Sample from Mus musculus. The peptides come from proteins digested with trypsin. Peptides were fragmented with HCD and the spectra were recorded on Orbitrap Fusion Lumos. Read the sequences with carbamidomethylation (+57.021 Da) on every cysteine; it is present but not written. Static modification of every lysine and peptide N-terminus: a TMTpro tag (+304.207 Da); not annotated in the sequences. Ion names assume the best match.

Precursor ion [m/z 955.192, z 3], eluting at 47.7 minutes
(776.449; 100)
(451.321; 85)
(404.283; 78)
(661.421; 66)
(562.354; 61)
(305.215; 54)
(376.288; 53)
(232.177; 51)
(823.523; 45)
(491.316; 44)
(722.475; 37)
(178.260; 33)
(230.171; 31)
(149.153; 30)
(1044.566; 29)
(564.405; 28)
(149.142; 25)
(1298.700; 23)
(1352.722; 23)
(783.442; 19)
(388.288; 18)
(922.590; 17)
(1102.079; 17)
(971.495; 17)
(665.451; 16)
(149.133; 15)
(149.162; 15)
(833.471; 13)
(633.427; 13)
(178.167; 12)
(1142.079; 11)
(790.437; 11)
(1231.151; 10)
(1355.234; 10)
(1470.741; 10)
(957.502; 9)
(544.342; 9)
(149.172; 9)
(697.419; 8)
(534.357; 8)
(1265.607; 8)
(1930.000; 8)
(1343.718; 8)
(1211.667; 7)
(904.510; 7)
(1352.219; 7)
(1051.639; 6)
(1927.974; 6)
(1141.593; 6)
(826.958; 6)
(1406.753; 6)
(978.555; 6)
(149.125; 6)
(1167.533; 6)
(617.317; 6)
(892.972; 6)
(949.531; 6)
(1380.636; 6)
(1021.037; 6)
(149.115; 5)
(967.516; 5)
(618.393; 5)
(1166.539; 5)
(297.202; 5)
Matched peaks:
451.321: y1
564.405: y2
665.451: y3
722.475: y4
823.523: y5
922.590: y6
1051.639: y7
1211.667: y8
1298.700: y9
1470.741: y11
1044.566: y15++
1102.079: y16++
404.283: b1
491.316: b2
562.354: b3
661.421: b4
776.449: b5
833.471: b6
904.510: b7
697.419: b9++
783.442: b11++
826.958: b12++
971.495: b14++
1021.037: b15++
544.342: b3-H2O
1141.593: b18-H2O++
1142.079: b18-NH3++
376.288: a1
534.357: a3
633.427: a4
618.393: internal GAGK
305.215: tag ion
Candidate: VSAVN[Deamidated]GAGKGDSCEVTGTIK
Confidence: 0.99
Modified residues: deamidation on N5 | Molecular formula: C103[13C]21H210N26[15N]6O41S | Monoisotopic mass: 2862.5579 Da | Backbone bonds with an ion: 17 of 19 | Species: Mus musculus | Precursor neutral mass: 2862.554 Da